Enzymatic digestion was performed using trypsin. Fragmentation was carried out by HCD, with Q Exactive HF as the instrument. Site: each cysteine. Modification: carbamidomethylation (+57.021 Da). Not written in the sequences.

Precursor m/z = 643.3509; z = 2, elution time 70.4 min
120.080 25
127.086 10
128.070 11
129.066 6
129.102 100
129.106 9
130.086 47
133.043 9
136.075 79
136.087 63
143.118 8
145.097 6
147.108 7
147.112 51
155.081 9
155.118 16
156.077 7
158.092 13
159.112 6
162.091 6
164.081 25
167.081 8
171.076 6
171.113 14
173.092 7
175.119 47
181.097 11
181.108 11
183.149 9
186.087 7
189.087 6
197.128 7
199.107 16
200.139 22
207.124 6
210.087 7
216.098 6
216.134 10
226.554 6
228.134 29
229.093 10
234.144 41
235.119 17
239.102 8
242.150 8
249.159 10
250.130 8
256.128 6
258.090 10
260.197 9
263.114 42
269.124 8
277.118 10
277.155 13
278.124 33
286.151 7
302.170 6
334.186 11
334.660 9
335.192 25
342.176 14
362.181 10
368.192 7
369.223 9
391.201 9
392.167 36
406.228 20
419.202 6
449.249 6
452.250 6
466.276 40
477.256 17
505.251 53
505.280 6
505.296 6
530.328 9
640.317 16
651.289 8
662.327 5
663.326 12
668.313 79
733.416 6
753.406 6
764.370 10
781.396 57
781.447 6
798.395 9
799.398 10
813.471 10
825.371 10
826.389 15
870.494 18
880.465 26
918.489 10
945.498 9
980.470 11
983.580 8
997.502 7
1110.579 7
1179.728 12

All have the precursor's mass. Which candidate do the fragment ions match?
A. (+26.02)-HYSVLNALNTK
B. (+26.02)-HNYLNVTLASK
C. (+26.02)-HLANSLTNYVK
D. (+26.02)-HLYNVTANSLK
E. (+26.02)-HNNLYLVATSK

Select E ((+26.02)-HNNLYLVATSK). How many b and y ions match? 2 for A, 6 for B, 2 for C, 3 for D and 15 for E.

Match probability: 90%
Peak annotations:
* 147.112 = y1
* 234.144 = y2
* 335.192 = y3
* 406.228 = y4
* 505.296 = y5
* 781.447 = y7
* 164.081 = b1
* 278.124 = b2
* 392.167 = b3
* 505.251 = b4
* 668.313 = b5
* 334.660 = b5^2+
* 781.396 = b6
* 391.201 = b6^2+
* 880.465 = b7
* 129.102 = y1-H2O
* 130.086 = y1-NH3
* 216.134 = y2-H2O
* 651.289 = b5-NH3
* 764.370 = b6-NH3
* 136.087 = a1
* 250.130 = a2
* 477.256 = a4
* 640.317 = a5
* 753.406 = a6
* 143.118 = VA-CO internal
* 145.097 = AT-CO internal
* 155.081 = AT-H2O internal
* 171.076 = TS-H2O internal
* 171.113 = VA internal
* 173.092 = AT internal
* 189.087 = TS internal
* 200.139 = NL-CO internal
* 228.134 = NL internal
* 229.093 = NN internal
* 249.159 = LY-CO internal
* 277.155 = LY internal
* 342.176 = NNL internal
* 136.075 = Imm-Y